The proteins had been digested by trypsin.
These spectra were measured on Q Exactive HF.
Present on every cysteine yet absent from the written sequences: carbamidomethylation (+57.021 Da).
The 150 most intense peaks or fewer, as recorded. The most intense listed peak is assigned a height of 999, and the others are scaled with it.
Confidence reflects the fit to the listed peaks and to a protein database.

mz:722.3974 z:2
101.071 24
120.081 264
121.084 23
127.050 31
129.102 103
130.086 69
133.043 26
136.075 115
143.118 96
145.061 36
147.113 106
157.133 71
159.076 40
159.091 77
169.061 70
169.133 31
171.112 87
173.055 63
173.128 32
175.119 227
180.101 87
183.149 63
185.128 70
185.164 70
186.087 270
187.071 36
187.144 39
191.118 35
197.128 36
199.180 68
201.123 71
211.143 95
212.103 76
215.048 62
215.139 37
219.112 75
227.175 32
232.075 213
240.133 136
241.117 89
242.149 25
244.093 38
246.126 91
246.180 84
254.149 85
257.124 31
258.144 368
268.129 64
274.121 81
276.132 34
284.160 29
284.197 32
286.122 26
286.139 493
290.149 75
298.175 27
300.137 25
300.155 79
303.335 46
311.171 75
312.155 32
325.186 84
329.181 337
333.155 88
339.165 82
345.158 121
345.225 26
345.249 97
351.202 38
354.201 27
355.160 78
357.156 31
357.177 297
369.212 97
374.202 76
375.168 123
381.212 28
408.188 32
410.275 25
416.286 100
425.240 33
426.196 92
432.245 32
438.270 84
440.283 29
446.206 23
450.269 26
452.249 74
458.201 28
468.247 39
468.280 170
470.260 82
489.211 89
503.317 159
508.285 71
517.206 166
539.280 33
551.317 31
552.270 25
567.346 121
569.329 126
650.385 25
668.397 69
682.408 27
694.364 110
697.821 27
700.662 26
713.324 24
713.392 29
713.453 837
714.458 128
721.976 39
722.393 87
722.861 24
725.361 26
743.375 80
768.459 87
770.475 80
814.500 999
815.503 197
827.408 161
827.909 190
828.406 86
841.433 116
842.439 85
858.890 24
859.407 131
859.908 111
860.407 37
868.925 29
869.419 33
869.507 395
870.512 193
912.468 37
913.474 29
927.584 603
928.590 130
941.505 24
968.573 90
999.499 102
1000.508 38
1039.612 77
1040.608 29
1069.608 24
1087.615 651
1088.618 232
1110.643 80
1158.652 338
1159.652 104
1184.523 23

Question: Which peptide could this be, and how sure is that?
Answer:
#1 N(+0.98)GLACITPLSAVVK - firm, 98%

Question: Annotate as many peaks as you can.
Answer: 814.500 y8, 713.453 y7, 1087.615 y10, 927.584 y9, 286.139 b3, 258.144 a3, 1158.652 y11, 329.181 a4, 357.177 b4, 1088.618 y10 13C, 232.075 int AC, 815.503 y8 13C, 468.280 int PLSAV, 517.206 b5, 503.317 y5, 928.590 y9 13C, 714.458 y7 13C, 375.168 int CIT, 567.346 int PLSAVV, 345.158 int LAC, 147.113 y1, 1159.652 y11 13C, 129.102 y1-18, 416.286 y4, 345.249 y3, 369.212 int PLSA, 143.118 int GL-28, 211.143 int PL, 246.126 int CI-28, 489.211 a5, 722.393 p^2+, 171.112 int GL, 246.180 y2, 339.165 b4-18, 274.121 int CI, 157.133 int LA-28, 201.123 int LS, 185.128 int LA, 130.086 y1-17, 268.129 b3-18, 183.149 int PL-28, 173.055 b2, 159.076 int SA, 187.144 int IT-28, 215.139 int IT, 145.061 a2, 197.128 int IT-18, 173.128 int LS-28, 357.156 int CIT-18, 713.392 p-18^2+, 298.175 int PLS, 133.043 immonium C(cam), 242.149 int GLA, 1069.608 y10-18, 713.324 b7-18, 446.206 int ACIT

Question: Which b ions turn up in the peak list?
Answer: b2, b3, b4 and b5.

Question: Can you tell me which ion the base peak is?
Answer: You are looking at y8 at m/z 814.500, which corresponds to the last 8 residues (TPLSAVVK), charge 1+.

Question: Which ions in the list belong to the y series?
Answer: y1, y2, y3, y4, y5, y7, y8, y9, y10 and y11.